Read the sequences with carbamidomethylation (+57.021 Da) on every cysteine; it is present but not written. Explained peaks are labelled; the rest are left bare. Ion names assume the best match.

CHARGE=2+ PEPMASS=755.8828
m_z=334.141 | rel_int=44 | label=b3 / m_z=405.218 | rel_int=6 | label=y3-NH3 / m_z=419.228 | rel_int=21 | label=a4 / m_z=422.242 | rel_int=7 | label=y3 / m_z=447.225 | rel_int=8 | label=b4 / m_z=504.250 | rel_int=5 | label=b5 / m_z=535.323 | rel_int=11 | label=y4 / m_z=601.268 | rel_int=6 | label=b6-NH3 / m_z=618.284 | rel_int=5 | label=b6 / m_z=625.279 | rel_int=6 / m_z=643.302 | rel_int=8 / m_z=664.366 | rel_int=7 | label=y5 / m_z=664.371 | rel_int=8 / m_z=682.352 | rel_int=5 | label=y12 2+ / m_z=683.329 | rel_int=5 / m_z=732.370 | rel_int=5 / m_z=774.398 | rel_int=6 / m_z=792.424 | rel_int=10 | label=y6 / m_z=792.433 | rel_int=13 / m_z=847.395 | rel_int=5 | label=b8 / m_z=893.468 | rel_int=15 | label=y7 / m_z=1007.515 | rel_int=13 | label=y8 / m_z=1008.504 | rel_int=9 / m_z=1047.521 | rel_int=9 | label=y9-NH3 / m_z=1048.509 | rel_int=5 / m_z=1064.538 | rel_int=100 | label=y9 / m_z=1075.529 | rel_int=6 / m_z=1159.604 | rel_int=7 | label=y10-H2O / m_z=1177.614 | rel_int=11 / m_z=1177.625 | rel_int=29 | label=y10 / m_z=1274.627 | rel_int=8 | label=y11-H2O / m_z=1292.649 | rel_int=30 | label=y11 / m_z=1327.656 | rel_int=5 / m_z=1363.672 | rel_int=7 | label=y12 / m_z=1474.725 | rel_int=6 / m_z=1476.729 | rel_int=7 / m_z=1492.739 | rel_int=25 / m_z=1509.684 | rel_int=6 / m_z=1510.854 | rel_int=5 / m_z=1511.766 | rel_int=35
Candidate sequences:
  FADIGNTQELQFK [confident]
Formula: C68H103N17O22
Mass error: +3.1 ppm
Share of listed intensity explained: 67%
Cleavages seen: 10 of 12
Source protein: Orotate phosphoribosyltransferase (pyrE, A0A3M7L7F2)
Residues: 298-310
Protein's organism: Chryseobacterium nematophagum
Precursor neutral mass: 1509.751 Da
Order not shown by the fragments: Q11-K13

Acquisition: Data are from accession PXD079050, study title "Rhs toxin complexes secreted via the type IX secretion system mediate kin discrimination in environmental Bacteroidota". Sampled organism(s): Chryseobacterium nematophagum. Sample conditions: material: culture supernatant (secreted proteins); time: overnight culture; extract: TCA precipitation. The enzyme used for digestion was trypsin. Instrument: timsTOF HT.